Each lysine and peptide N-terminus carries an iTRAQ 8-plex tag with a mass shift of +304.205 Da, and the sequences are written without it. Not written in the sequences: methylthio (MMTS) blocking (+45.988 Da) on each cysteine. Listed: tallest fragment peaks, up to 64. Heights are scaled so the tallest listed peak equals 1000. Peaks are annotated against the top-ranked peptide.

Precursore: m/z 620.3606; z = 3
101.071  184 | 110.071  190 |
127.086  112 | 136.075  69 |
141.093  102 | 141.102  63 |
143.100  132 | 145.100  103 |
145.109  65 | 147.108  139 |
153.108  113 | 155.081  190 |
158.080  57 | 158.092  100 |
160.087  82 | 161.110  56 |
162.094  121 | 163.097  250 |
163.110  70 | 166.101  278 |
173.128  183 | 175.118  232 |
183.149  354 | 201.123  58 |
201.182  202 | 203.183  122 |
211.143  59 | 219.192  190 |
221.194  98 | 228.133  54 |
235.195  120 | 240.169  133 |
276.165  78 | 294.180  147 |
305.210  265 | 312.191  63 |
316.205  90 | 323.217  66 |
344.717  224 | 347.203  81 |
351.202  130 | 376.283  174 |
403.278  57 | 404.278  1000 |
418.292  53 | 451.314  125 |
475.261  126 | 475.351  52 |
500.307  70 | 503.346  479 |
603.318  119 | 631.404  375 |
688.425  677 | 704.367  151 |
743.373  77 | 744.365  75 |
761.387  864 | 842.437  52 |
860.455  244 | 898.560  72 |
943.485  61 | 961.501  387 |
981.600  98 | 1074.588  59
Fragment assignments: 101.071 = Imm-Q, 127.086 = internal-GP-CO, 155.081 = internal-GP, 158.092 = y1-NH3, 173.128 = internal-TV-CO, 175.118 = y1, 183.149 = internal-PI-CO, 201.123 = internal-TV, 211.143 = internal-PI, 228.133 = internal-VQ, 276.165 = y2, 294.180 = internal-PIT-H2O, 305.210 = cleaved tag, 312.191 = internal-PIT, 347.203 = y3, 376.283 = a1, 404.278 = b1, 475.261 = y4, 475.351 = a2, 503.346 = b2, 603.318 = y5, 631.404 = b3, 688.425 = b4, 704.367 = y6, 743.373 = y7-H2O, 744.365 = y7-NH3, 761.387 = y7, 842.437 = y8-H2O, 860.455 = y8, 898.560 = b6, 943.485 = y9-H2O, 961.501 = y9, 981.600 = b7-H2O, 1074.588 = y10
Possible peptides:
#1 VVQGPITVGTQQATR (99%)
Modifications: only the fixed ones; Calculated monoisotopic mass: 1858.0579 Da; Precursor mass error: +1.1 ppm; Measured neutral mass: 1858.060 Da

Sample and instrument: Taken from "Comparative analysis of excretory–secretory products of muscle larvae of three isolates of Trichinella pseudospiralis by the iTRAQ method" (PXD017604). Species of origin: Trichinella pseudospiralis. Excretory-secretory products of muscle larvae from three geographic isolates of Trichinella pseudospiralis (Russia, USA, Australia) were compared by iTRAQ-based quantitative proteomics. Each isolate was labelled with two iTRAQ channels, and all six were pooled, so every run holds all isolates. Sample details: material: excretory-secretory products of muscle larvae; time: muscle larva stage; isolates mixed: USA, Australia, Russia (2 channels each). Enzymatic digestion was performed using trypsin. The data come from Q Exactive.